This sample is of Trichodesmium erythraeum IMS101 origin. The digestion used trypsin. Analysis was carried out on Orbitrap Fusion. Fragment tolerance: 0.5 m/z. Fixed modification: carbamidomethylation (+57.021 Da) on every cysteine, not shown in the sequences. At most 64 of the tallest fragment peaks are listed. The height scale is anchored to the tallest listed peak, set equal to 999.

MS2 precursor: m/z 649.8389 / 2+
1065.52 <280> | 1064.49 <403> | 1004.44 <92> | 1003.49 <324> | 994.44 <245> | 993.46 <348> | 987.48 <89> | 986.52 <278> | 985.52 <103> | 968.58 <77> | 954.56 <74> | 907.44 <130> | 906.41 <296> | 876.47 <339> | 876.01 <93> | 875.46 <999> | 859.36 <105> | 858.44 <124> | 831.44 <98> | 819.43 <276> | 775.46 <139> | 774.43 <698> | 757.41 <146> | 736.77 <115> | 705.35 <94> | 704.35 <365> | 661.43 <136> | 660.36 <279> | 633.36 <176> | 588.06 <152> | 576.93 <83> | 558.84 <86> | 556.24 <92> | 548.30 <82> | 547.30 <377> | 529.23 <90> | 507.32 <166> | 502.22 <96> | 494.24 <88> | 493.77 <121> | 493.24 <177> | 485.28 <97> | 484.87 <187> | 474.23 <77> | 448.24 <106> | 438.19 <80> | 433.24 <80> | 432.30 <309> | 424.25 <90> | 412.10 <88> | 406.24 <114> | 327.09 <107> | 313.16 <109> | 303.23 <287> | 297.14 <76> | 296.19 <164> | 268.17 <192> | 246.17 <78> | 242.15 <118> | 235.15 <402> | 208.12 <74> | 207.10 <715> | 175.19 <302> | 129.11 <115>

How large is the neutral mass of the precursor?
1297.663 Da, which is the difference m/z − 1.00728 multiplied by 2.

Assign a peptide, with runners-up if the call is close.
(pyro)-QAIQTNLDEKR
Est. probability: 0.99

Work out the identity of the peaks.
175.19 is y1 +R, 303.23 is y2 +K, 432.30 is y3 +E, 547.30 is y4 +D, 660.36 is y5 +L, 774.43 is y6 +N, 875.46 is y7 +T, 1003.49 is y8 +Q, 558.84 is y9^2 +I, 296.19 is b3 +(pyro)-QAI, 424.25 is b4 +Q, 757.41 is y6-17, 858.44 is y7-17, 985.52 is y8-18, 986.52 is y8-17, 406.24 is b4-18, 507.32 is b5-18, 268.17 is a3, 968.58 is a9, 433.24 is y3 iso1, 548.30 is y4 iso1, 661.43 is y5 iso1, 775.46 is y6 iso1, 987.48 is y8-17 iso1, 1004.44 is y8 iso1

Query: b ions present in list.
b3 and b4.

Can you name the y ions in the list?
y1, y2, y3, y4, y5, y6, y7, y8 and y9.

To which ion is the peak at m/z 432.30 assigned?
m/z 432.30 is identified as y3, representing the last 3 residues (EKR), charge 1+.

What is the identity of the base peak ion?
Identity of m/z 875.46: y7 - the last 7 residues (TNLDEKR), charge 1+.